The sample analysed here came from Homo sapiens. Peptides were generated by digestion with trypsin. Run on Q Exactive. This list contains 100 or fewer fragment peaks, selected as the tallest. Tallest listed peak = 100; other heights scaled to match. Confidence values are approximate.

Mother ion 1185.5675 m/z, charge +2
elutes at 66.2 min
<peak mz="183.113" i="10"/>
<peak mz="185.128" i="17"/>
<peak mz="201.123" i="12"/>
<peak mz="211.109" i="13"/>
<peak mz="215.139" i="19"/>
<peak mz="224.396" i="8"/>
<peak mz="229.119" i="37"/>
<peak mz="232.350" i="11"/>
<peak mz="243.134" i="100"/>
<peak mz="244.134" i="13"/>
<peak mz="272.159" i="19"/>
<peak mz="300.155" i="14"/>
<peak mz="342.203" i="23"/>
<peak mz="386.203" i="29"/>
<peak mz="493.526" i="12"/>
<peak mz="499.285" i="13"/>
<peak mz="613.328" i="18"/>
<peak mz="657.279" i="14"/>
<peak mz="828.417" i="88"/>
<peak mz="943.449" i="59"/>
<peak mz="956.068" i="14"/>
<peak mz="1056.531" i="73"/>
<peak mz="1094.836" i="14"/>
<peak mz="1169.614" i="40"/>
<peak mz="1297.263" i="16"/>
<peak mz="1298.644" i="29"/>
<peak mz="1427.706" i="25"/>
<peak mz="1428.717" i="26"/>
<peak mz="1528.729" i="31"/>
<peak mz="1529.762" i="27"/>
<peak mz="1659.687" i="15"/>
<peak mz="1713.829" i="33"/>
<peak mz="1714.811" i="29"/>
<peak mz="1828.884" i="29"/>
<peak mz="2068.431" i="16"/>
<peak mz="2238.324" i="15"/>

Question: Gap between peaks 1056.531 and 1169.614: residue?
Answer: The gap is 113.083, which matches leucine or isoleucine (L/I), residue mass 113.084.

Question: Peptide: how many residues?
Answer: Number of residues: 21.

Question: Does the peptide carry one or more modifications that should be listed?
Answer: Yes, as follows: a heavy SILAC label on R21.

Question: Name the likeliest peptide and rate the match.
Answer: {"IEVEADGQTEEILDSQNLNSR(+10)": "almost certain"}

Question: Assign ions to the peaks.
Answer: 185.128 y1+, 272.159 y2+, 386.203 y3+, 499.285 y4+, 613.328 y5+, 828.417 y7+, 1056.531 y9+, 1169.614 y10+, 1298.644 y11+, 1528.729 y13+, 1713.829 y15+, 1828.884 y16+, 243.134 b2+, 342.203 b3+, 943.449 b9+, 1427.706 b13+, 215.139 a2+, 201.123 internal EV-CO, 211.109 internal EV-H2O, 229.119 internal EV, 300.155 internal VEA, 1428.717 b13+ isotope

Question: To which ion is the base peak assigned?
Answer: m/z 243.134 represents b2+, namely the first 2 residues (IE), charge 1+.